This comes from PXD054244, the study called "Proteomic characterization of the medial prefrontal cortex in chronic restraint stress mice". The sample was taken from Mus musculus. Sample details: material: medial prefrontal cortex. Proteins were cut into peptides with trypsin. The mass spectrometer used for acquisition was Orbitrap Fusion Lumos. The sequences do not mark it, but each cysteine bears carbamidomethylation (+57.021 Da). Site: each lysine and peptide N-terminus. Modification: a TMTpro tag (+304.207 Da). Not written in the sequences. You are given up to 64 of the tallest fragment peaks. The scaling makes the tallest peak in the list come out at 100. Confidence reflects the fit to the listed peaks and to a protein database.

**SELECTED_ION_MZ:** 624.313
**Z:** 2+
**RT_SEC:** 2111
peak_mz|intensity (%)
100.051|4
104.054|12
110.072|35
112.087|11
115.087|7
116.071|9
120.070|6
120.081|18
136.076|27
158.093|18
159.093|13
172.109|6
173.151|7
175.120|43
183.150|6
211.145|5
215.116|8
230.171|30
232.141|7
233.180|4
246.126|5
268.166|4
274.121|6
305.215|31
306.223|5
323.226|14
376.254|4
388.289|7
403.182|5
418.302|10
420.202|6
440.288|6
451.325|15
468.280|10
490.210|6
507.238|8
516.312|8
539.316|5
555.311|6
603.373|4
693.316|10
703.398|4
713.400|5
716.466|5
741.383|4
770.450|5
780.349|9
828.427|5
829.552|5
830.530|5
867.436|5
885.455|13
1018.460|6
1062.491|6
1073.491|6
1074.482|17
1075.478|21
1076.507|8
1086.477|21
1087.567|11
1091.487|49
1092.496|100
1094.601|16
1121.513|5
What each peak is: 175.12 y1 | 305.22 cleaved tag | 136.08 Imm-Y | 158.09 y1-NH3 | 159.09 Imm-W | 885.46 b5 | 104.05 Imm-M | 112.09 Imm-R-NH3 | 468.28 b1 | 693.32 y6 | 780.35 y7 | 507.24 y5 | 215.12 y2-NH3 | 232.14 y2 | 440.29 a1 | 555.31 b2 | 420.20 y4 | 490.21 y5-NH3 | 828.43 b4 | 867.44 b5-H2O | 403.18 y4-NH3 | 713.40 a3 | 741.38 b3
Match: YSWSGMGR, probability 0.99
Mods: only the fixed ones | Formula: C49[13C]7H83N13[15N]2O15S | Calculated mass: 1246.6089 Da | Bonds covered: 7 of 7 | From protein: Aspartate beta-hydroxylase domain-containing protein 2 (Asphd2, Q80VP9) | Protein's organism: Mus musculus